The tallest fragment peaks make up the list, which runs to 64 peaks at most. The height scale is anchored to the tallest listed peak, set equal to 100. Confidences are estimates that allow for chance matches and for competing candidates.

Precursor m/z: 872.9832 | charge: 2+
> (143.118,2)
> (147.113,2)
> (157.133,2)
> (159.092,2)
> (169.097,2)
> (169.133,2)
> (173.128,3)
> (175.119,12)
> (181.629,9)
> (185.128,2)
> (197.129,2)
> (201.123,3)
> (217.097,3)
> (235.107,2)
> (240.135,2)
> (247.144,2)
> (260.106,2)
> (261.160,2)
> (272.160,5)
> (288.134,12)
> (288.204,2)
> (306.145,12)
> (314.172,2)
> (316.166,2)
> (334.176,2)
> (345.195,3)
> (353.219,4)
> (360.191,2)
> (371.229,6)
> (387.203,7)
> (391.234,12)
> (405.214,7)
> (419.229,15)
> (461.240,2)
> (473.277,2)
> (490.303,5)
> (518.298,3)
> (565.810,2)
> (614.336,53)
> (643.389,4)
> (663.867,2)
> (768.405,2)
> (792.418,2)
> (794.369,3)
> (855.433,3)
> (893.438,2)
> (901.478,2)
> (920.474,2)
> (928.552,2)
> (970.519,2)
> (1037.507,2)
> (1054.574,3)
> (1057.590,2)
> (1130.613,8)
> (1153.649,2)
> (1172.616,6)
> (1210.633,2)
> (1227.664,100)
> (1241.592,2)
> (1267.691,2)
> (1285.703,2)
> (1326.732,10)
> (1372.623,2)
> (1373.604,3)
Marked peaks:
m/z 175.119: y1 +R
m/z 792.418: y6
m/z 920.474: y7 +Q
m/z 1130.613: y9 +PL
m/z 565.810: y9^2
m/z 1227.664: y10 +P
m/z 614.336: y10^2
m/z 1326.732: y11 +V
m/z 663.867: y11^2
m/z 235.107: b2 +FS
m/z 306.145: b3 +A
m/z 419.229: b4 +I
m/z 518.298: b5 +V
m/z 1285.703: b12
m/z 1210.633: y10-NH3
m/z 217.097: b2-H2O
m/z 288.134: b3-H2O
m/z 1267.691: b12-H2O
m/z 391.234: a4
m/z 490.303: a5
m/z 157.133: int. AI-CO
m/z 169.133: int. VP-CO
m/z 185.128: int. AI
m/z 197.129: int. VP
m/z 247.144: int. FV
m/z 272.160: int. SAI
m/z 371.229: int. SAIV
m/z 159.092: imm. W
Interpretation: FSAIVPPLQNAFVWR
Match confidence: secure
Modified residues: none
Calculated monoisotopic mass: 1743.9461 Da
Backbone bonds with an ion: 9 of 14

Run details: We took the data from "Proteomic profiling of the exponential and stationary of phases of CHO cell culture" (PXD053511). Material from Cricetulus griseus was analysed. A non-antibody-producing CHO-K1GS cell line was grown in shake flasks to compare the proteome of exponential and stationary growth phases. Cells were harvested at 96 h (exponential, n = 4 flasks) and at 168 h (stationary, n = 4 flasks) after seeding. The sample: strain: CHO-K1GS (non-antibody producing); material: cell pellet; medium: CD FortiCHO with 4 mM L-glutamine; treatment: cycloheximide before harvest; dose: 100 µg/ml for 5 min; time: 96 h (exponential phase). Digestion was done with trypsin. These are HCD spectra acquired on Orbitrap Eclipse.